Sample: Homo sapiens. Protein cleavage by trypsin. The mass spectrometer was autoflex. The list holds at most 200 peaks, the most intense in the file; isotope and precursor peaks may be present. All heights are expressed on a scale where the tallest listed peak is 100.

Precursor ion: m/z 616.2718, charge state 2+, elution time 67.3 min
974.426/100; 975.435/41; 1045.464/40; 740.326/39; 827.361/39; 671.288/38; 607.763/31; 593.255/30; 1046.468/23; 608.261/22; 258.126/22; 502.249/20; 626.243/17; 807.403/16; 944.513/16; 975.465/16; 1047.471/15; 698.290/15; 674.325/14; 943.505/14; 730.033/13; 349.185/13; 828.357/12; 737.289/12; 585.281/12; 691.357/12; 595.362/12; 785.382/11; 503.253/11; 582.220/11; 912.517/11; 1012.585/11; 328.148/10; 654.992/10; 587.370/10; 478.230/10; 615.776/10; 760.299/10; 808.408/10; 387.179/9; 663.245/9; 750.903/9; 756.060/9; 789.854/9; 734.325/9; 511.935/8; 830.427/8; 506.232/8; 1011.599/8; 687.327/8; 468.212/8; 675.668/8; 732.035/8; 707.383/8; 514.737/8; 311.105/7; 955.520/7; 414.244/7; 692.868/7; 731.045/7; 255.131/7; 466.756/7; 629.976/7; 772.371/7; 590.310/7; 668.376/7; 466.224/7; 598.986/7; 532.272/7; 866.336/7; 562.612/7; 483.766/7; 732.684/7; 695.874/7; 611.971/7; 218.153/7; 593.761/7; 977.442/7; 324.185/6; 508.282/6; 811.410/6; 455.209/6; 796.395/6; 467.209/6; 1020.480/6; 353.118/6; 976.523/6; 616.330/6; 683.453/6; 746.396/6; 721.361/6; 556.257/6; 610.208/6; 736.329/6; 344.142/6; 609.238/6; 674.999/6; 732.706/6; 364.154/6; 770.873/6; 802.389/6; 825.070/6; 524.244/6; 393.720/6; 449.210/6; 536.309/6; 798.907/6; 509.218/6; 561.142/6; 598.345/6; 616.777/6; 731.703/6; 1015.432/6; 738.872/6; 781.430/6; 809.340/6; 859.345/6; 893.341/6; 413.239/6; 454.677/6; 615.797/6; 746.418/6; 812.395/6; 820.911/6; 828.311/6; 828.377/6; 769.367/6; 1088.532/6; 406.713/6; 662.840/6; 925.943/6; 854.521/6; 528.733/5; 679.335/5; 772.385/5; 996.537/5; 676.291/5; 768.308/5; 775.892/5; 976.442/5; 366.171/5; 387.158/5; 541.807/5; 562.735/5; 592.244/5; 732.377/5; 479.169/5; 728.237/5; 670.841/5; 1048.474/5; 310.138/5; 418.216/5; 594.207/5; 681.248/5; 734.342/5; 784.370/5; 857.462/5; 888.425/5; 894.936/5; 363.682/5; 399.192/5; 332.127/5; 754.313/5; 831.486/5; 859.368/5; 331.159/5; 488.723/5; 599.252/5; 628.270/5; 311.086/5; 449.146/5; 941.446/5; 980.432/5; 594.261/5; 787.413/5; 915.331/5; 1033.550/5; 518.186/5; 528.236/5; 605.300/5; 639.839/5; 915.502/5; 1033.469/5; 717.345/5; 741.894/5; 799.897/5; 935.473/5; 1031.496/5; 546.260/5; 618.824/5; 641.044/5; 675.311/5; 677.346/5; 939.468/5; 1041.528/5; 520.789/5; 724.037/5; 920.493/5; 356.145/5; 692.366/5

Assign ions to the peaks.
ion	m/z
y2	218.153
y3	349.185
y4	478.230
y5	593.255
y6	740.326
y7	827.361
y8	974.426
y9	1045.464
b2	258.126
b6	754.313
y7-18	809.340
b3-18	387.179
prec-17^2+	607.763
internal EMA	332.127
y5 iso1	594.261
prec-17^2+ iso1	608.261
y8 iso1	975.435
y8 iso2	976.442
y8 iso3	977.442
y9 iso1	1046.468
y9 iso2	1047.471
y9 iso3	1048.474

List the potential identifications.
- WAFSFDEMAK - 0.99

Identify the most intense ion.
m/z 974.426: y8, the last 8 residues (FSFDEMAK), charge 1+.